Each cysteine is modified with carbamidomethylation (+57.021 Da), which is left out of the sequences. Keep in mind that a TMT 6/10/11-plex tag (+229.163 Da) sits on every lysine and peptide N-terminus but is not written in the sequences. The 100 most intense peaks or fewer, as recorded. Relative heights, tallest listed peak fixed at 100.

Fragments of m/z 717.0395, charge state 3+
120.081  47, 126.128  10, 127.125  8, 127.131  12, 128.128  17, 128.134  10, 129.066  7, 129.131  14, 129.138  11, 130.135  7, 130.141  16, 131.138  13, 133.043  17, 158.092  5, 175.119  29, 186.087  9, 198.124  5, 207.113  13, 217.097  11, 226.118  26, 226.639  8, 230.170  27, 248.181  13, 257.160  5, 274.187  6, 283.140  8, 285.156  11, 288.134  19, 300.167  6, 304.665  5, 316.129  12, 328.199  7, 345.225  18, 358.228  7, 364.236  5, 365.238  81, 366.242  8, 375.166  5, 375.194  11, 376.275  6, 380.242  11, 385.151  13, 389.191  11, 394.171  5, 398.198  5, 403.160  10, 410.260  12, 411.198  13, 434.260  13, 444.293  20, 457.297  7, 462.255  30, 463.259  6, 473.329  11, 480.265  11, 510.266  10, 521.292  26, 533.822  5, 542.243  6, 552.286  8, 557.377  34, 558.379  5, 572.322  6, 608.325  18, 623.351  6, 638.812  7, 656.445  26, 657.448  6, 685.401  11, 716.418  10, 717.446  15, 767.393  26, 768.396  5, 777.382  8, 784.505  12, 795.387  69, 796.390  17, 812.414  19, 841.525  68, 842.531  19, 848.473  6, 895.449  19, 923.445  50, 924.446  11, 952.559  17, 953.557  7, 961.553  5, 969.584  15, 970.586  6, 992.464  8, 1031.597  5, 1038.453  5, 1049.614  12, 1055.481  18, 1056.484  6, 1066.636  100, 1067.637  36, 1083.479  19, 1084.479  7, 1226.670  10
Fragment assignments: 175.12 (y1); 274.19 (y2); 345.23 (y3); 444.29 (y4); 557.38 (y5); 656.45 (y6); 784.51 (y7); 841.53 (y8); 969.58 (y9); 1066.64 (y10); 533.82 (y10++); 1226.67 (y11); 358.23 (b1); 812.41 (b5); 923.45 (b6); 1083.48 (b7); 158.09 (y1-NH3); 257.16 (y2-NH3); 328.20 (y3-NH3); 952.56 (y9-NH3); 1049.61 (y10-NH3); 795.39 (b5-NH3); 895.45 (a6); 1055.48 (a7); 186.09 (QG internal); 198.12 (PQ-CO internal); 226.12 (PQ internal); 283.14 (PQG internal); 285.16 (GQV internal); 411.20 (PQGQ internal); 510.27 (PQGQV internal); 623.35 (PQGQVI internal); 120.08 (F immonium); 133.04 (C(cam) immonium); 230.17 (intact tag); 126.13 (reporter ion); 127.13 (reporter ion); 127.13 (reporter ion); 128.13 (reporter ion); 128.13 (reporter ion); 129.13 (reporter ion); 129.14 (reporter ion); 130.14 (reporter ion); 130.14 (reporter ion); 131.14 (reporter ion); 558.38 (y5 isotope); 657.45 (y6 isotope); 796.39 (b5-NH3 isotope); 842.53 (y8 isotope); 924.45 (b6 isotope); 953.56 (y9-NH3 isotope); 970.59 (y9 isotope); 1056.48 (a7 isotope); 1067.64 (y10 isotope); 1084.48 (b7 isotope)
Likeliest peptide: QGFSYQ[-17.0265]CPQGQVIVAVR
Match probability: 0.40
Also possible: Q[-17.0265]GFSYQCPQGQVIVAVR (0.15)
These differ only in where the modification sits.
Observed mass: 2148.097 Da

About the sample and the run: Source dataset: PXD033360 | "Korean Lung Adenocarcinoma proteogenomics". The biological source of the sample is Homo sapiens. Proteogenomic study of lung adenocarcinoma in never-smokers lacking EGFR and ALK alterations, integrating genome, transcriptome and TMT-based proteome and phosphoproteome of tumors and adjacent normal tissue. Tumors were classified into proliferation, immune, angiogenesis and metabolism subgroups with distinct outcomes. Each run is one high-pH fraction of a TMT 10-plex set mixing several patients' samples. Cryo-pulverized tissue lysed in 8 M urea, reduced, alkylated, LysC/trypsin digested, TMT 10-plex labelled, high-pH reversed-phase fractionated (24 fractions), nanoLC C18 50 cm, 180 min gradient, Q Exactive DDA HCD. Experimental condition: material: lung tissue; clinical group: never-smoker lung adenocarcinoma without EGFR or ALK alteration; extract: tryptic peptides, high-pH reversed-phase fraction, global proteome; fraction: 7. For digestion, trypsin was used. Run on Q Exactive, fragmented with HCD.